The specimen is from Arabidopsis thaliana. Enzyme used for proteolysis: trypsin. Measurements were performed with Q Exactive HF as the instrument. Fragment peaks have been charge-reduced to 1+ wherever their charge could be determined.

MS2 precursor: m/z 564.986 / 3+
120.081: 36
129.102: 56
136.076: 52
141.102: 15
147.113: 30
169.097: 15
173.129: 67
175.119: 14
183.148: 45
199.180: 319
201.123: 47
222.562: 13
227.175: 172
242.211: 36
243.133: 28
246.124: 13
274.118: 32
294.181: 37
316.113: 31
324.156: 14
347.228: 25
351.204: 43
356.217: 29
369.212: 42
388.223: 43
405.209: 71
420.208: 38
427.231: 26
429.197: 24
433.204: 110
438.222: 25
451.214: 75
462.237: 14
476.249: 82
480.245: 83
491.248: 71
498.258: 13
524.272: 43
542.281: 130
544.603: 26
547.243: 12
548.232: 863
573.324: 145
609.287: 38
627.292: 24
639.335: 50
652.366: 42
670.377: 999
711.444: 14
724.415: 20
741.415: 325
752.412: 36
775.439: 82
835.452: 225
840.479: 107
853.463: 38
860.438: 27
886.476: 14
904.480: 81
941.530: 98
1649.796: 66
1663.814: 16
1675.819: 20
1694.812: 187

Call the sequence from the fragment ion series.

The precursor at m/z 564.986 with charge 3+ has a neutral mass of 1691.936 Da.

y ladder from the C-terminus, baseline water + proton = 19.018:
y1 147.113: +128.095 = K
y3 347.228: +200.115 = tentatively L/I + S, or T + V, order unknown
y5 573.324: +226.096 = tentatively E + P, order unknown
y6 670.377: +97.053 = P
y7 741.415: +71.038 = A
y8 840.479: +99.064 = V
y9 941.530: +101.051 = T
Beyond the last y ion, up to the whole peptide (MH+): 751.41 = a stretch that the mass alone does not identify

b ladder from the N-terminus, baseline proton = 1.007:
b2 227.175: +226.168 = tentatively L/I + L/I
b3 356.217: +129.042 = E
b? 542.281: +186.064 = tentatively W, or A + D, or E + G, order unknown
b? 639.335: +97.054 = P
b? 752.412: +113.077 = L/I
b? 853.463: +101.051 = T

Putting the steps together: (226.168 Da)E(186.064 Da)PLTVAP(226.096 Da)(200.115 Da)K. This is not a full sequence. L stands for leucine or isoleucine, which have the same mass.

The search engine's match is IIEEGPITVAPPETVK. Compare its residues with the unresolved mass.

- II: calculated 226.168, observed 226.168
- EG: calculated 186.064, observed 186.064
- PE: calculated 226.095, observed 226.096
- TV: calculated 200.116, observed 200.115
Peptide mass: 1691.935 Da (calculated).

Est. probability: 99%
Peak annotations: 129.102: y1-H2O, 141.102: AP-CO internal, 147.113: y1, 169.097: AP internal, 173.129: TV-CO internal, 199.180: a2, 201.123: TV internal, 227.175: b2, 243.133: IE internal, 316.113: EEG internal, 324.156: PPE internal, 347.228: y3, 356.217: b3, 369.212: GPIT internal, 429.197: IEEG internal, 524.272: b5-H2O, 542.281: b5, 573.324: y5, 639.335: b6, 652.366: y6-H2O, 670.377: y6, 741.415: y7, 752.412: b7, 835.452: b8-H2O, 840.479: y8, 853.463: b8, 941.530: y9